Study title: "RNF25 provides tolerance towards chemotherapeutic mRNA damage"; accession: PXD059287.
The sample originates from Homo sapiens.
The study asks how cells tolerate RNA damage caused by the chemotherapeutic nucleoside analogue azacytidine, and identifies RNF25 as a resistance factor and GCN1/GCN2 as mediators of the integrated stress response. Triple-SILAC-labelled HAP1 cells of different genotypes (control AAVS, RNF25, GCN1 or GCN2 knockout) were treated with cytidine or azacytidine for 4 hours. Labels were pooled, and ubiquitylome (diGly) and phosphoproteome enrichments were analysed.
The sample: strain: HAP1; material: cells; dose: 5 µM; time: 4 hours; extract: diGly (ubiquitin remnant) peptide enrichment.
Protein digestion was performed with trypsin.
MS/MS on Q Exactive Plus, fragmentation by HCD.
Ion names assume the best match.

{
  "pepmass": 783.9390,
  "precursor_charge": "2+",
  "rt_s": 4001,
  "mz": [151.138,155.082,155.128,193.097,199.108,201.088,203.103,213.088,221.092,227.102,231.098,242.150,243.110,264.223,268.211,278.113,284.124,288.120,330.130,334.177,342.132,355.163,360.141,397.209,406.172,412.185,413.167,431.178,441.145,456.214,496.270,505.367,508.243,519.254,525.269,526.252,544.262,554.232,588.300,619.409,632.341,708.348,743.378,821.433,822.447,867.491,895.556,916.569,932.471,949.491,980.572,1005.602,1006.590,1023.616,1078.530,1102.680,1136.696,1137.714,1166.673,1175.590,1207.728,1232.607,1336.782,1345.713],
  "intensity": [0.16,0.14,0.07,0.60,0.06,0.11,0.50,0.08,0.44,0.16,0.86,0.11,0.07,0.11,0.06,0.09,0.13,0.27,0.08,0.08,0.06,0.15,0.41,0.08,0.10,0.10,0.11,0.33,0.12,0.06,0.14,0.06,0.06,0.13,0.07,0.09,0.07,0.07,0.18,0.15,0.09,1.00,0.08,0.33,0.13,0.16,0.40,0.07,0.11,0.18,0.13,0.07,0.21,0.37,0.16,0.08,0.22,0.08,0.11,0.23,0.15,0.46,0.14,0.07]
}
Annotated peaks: 151.138: y1 | 264.223: y2 | 505.367: y4 | 619.409: y5 | 895.556: y7 | 1023.616: y8 | 1136.696: y9 | 1207.728: y10 | 1336.782: y11 | 231.098: b2 | 360.141: b3 | 431.178: b4 | 544.262: b5 | 1006.590: y8-NH3 | 213.088: b2-H2O | 342.132: b3-H2O | 413.167: b4-H2O | 526.252: b5-H2O | 203.103: a2 | 330.130: int EEA | 406.172: int YNQ | 519.254: int QLYN
First choice: TEEALQLYNQIIK[+4.0251] (99%)
Mods: a SILAC label on K13
Theoretical neutral mass: 1565.8603 Da
Error: +2.0 ppm
Share of listed intensity explained: 41%
Bond coverage: 9 of 12
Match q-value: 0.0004
Protein's organism: Homo sapiens
Stretches of unproven order: T1-E2, L7-Y8, Q10-I11